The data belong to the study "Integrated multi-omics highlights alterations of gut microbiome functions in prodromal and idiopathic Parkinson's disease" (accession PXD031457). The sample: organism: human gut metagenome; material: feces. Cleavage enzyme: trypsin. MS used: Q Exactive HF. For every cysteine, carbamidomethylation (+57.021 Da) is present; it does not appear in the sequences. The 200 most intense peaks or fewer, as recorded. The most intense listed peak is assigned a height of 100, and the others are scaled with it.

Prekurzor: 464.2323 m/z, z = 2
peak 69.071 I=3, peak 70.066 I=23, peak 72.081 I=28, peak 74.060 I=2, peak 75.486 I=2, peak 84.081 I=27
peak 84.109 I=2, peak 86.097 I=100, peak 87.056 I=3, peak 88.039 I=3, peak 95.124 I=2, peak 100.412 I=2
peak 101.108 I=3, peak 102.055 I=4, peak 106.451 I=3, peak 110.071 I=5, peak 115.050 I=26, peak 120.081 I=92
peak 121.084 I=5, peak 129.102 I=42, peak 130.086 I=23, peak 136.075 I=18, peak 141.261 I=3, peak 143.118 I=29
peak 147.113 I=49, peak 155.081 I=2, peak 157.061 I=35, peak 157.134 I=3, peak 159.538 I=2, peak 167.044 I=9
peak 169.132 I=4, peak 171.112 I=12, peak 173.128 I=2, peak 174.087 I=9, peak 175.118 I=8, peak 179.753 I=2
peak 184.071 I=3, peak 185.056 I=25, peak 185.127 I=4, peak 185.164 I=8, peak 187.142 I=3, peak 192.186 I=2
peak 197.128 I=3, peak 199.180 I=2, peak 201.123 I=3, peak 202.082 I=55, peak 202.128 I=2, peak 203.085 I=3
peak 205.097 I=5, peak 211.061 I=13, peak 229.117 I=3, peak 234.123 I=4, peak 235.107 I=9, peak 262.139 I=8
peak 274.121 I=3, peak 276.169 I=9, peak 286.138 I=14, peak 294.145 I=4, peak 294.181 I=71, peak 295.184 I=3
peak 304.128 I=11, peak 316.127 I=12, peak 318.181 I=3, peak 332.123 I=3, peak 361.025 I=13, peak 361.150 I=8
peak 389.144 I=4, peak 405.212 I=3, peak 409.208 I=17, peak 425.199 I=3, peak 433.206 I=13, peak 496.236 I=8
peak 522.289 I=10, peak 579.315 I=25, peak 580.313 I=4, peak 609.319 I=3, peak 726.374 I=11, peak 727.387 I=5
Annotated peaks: 147.113 = y1 +K | 294.181 = y2 +F | 409.208 = y3 +D | 522.289 = y4 +L | 579.315 = y5 +G | 726.374 = y6 +F | 202.082 = b2 +SN | 129.102 = y1-H2O | 130.086 = y1-NH3 | 276.169 = y2-H2O | 184.071 = b2-H2O | 185.056 = b2-NH3 | 332.123 = b3-NH3 | 389.144 = b4-NH3 | 174.087 = a2 | 143.118 = int(GL-CO) | 171.112 = int(GL) | 201.123 = int(LD-CO) | 205.097 = int(FG) | 229.117 = int(LD) | 286.138 = int(GLD) | 318.181 = int(FGL) | 433.206 = int(FGLD) | 84.081 = Imm-K-NH3 | 86.097 = Imm-L/I | 87.056 = Imm-N | 88.039 = Imm-D | 101.108 = Imm-K | 120.081 = Imm-F | 121.084 = Imm-F isotope | 203.085 = b2 isotope | 295.184 = y2 isotope | 580.313 = y5 isotope | 727.387 = y6 isotope
ID: SNFGLDFK, very strong
Monoisotopic mass: 926.4498 Da
Matched intensity: 68%
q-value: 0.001
Residues whose order the peaks leave open: S1-N2